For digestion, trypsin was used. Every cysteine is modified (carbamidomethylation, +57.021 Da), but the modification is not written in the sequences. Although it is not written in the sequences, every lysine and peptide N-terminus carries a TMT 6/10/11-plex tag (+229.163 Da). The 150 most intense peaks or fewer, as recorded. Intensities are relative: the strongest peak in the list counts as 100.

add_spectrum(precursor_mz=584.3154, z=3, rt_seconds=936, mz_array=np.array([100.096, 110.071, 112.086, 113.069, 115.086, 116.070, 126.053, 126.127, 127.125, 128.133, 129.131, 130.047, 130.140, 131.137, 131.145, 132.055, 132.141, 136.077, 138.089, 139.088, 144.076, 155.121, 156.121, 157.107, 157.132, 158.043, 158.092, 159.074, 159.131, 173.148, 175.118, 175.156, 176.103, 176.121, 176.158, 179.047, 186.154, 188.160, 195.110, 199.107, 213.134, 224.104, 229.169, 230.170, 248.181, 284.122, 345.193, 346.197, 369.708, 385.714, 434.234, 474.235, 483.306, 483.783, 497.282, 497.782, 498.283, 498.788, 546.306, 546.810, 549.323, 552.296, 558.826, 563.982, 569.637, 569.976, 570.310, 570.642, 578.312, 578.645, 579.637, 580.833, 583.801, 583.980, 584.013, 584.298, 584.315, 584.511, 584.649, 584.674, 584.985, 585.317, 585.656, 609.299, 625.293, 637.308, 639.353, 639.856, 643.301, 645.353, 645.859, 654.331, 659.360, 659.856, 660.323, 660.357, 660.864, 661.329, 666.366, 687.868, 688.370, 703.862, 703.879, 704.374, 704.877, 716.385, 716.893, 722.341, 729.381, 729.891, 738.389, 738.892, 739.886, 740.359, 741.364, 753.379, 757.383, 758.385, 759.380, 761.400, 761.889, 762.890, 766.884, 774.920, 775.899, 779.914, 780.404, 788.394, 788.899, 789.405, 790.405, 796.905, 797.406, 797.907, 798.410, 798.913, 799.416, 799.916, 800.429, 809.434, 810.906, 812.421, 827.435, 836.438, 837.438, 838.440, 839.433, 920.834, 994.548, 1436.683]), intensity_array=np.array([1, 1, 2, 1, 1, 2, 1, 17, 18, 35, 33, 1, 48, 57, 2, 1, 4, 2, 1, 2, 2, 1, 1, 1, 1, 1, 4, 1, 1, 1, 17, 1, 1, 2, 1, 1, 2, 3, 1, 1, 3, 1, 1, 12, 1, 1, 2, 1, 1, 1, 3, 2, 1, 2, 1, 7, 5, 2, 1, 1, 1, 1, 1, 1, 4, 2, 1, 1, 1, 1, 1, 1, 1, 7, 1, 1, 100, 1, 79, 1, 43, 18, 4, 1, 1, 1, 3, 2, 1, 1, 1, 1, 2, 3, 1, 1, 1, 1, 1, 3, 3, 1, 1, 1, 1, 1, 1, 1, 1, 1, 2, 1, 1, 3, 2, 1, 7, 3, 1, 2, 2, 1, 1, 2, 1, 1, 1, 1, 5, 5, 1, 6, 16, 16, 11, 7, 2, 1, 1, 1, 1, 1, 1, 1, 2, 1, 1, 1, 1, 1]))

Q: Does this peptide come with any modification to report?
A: None to report.

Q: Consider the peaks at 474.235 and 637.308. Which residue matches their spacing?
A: Difference 163.073, in line with tyrosine (Y) (residue mass 163.063).

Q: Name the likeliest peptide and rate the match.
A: DEYKPPEGTTR
ID confidence: 99%

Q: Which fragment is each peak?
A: 584.315: precursor³⁺, 584.649: precursor³⁺+i, 131.137: tag reporter, 130.140: tag reporter, 584.985: precursor³⁺+2i, 128.133: tag reporter, 129.131: tag reporter, 127.125: tag reporter, 585.317: precursor³⁺+3i, 175.118: y1, 126.127: tag reporter, 230.170: cleaved tag, 497.782: b4²⁺, 757.383: y7, 789.405: b10²⁺+i, 788.899: b10²⁺, 498.283: b4²⁺+i, 158.092: y1-NH3, 132.141: tag reporter+i, 434.234: y4, 687.868: b8²⁺, 688.370: b8²⁺+i, 639.353: y9²⁺, 758.385: y7+i, 740.359: y7-NH3, 738.389: b9²⁺, 136.077: imm(Y), 741.364: y7-NH3+i, 131.145: tag reporter, 474.235: b2, 498.788: b4²⁺+2i, 639.856: y9²⁺+i, 112.086: imm(R-NH3), 176.121: y1+i, 345.193: b1, 659.360: b7²⁺, 703.879: y10²⁺, 779.914: b10-H2O²⁺, 546.810: b5²⁺+i, 578.645: precursor-NH3³⁺, 660.323: y6, 546.306: b5²⁺, 729.381: b9-H2O²⁺, 780.404: b10-NH3²⁺, 284.122: PEG internal, 643.301: y6-NH3, 578.312: precursor-H2O³⁺, 738.892: b9²⁺+i, 661.329: y6+i, 609.299: a3, 637.308: b3, 157.107: y1-H2O, 994.548: b4, 729.891: b9-NH3²⁺, 346.197: b1+i

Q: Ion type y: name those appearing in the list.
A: y1, y4, y6, y7, y9 and y10.

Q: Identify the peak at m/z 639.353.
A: For m/z 639.353, the assignment is y9²⁺: the last 9 residues (YKPPEGTTR), charge 2+.

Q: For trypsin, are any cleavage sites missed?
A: The peptide contains none.

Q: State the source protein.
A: DNA2/NAM7 helicase helicase domain-containing protein (HaLaN_20300, A0A699ZJ50, Haematococcus lacustris), residues 221 to 231.